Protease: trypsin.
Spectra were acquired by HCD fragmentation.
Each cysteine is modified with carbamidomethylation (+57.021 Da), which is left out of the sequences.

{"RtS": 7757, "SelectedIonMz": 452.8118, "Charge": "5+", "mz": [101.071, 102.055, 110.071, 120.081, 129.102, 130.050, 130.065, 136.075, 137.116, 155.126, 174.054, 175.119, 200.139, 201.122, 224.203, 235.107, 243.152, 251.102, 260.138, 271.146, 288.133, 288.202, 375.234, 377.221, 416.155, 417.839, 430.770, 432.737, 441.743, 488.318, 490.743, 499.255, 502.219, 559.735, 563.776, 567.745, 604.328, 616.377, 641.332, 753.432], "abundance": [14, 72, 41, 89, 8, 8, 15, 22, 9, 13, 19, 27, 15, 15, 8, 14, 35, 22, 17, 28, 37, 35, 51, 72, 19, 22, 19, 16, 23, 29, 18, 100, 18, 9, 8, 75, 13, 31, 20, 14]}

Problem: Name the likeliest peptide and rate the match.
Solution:
- DYHFKVDNDEN(deam)EHQLSLR - 98%

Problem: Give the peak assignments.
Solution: 101.071: imm(Q), 102.055: imm(E), 110.071: imm(H), 120.081: imm(F), 136.075: imm(Y), 175.119: y1, 201.122: int. LS, 251.102: a2, 288.202: y2, 375.234: y3, 377.221: y6^2, 416.155: b3, 432.737: y7-18^2, 441.743: y7^2, 488.318: y4, 490.743: y8-17^2, 499.255: y8^2, 563.776: y9^2, 567.745: b9^2, 616.377: y5, 753.432: y6

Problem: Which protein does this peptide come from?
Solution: Nucleophosmin (NPM1, P06748), residues 28 to 45.

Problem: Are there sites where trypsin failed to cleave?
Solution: 1 missed: after K5.

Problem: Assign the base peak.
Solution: That peak, m/z 499.255, is y8^2: the last 8 residues (NEHQLSLR), charge 2+.